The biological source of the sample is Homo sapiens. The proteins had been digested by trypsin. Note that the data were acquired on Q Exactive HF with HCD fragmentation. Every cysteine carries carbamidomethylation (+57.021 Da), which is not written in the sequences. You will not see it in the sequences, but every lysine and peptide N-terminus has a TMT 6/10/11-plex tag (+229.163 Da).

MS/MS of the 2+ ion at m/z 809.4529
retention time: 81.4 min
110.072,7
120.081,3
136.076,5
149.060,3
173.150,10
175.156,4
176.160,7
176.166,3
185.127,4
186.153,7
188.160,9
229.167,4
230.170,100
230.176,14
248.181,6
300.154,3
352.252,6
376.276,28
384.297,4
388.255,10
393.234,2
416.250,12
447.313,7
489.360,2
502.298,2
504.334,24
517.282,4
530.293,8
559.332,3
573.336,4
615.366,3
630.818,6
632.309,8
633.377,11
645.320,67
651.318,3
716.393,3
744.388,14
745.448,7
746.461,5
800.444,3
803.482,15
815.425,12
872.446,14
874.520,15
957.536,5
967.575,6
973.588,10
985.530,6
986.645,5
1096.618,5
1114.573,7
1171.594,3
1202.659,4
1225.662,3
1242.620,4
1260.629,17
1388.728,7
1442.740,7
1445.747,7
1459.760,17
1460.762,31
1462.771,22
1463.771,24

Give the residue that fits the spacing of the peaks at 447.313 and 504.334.
Observed 57.021, residue mass 57.021, matched to glycine (G).

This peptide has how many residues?
It contains 11 residues.

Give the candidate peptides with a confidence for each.
* WNDVAGLEGAK, probability 0.99

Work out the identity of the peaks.
376.276 (y1) | 447.313 (y2) | 504.334 (y3) | 633.377 (y4) | 746.461 (y5) | 803.482 (y6) | 874.520 (y7) | 973.588 (y8) | 1202.659 (y10) | 416.250 (b1) | 530.293 (b2) | 645.320 (b3) | 744.388 (b4) | 815.425 (b5) | 872.446 (b6) | 985.530 (b7) | 1114.573 (b8) | 1171.594 (b9) | 615.366 (y4-H2O) | 388.255 (a1) | 502.298 (a2) | 716.393 (a4) | 957.536 (a7) | 800.444 (prec-H2O(2+)) | 300.154 (int. GLE) | 230.170 (cleaved tag)

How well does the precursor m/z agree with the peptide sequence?
Using the theoretical m/z of 809.4537, one obtains an error of -1.0 ppm.

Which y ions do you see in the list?
y1, y2, y3, y4, y5, y6, y7, y8 and y10.

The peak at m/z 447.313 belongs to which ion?
The peak at m/z 447.313 is assigned to y2, which represents the last 2 residues (AK), charge 1+.

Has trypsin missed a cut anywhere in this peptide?
Missed cleavages: none.